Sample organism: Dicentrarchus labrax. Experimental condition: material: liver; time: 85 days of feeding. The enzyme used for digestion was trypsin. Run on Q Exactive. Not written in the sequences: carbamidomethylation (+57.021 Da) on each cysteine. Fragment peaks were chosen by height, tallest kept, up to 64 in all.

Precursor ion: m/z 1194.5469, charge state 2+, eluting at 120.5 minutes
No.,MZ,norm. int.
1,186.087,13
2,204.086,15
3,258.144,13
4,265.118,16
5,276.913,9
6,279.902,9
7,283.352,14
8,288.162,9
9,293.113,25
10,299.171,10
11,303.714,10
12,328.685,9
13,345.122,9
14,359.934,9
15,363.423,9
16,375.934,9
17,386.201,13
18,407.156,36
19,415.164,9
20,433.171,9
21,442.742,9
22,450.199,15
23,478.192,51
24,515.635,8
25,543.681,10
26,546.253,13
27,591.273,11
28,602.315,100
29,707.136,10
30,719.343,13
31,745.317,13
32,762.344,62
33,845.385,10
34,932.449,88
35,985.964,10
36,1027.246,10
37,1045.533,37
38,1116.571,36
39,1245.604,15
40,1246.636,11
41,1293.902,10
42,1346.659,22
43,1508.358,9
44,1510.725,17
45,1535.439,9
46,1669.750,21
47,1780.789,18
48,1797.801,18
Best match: YENAIQCYTEAIGLCPTEQK
Confidence in the match: secure
Calculated mass: 2387.0773 Da
Precursor mass error: +0.8 ppm
Explained intensity: 71%
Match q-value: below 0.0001
Neutral mass: 2387.079 Da
Residues whose order the peaks leave open: Y1-E2, C7-Y8, G13-L14, P16-K20
Ion assignments: 186.09 is internal-NA; 258.14 is y2-NH3; 265.12 is a2; 293.11 is b2; 299.17 is internal-NAI; 386.20 is y3-H2O; 407.16 is b3; 450.20 is a4; 478.19 is b4; 591.27 is b5; 602.32 is y5; 719.34 is b6; 745.32 is y6-NH3; 762.34 is y6; 932.45 is y8; 1045.53 is y9; 1116.57 is y10; 1245.60 is y11; 1346.66 is y12; 1669.75 is y14; 1780.79 is y15-NH3; 1797.80 is y15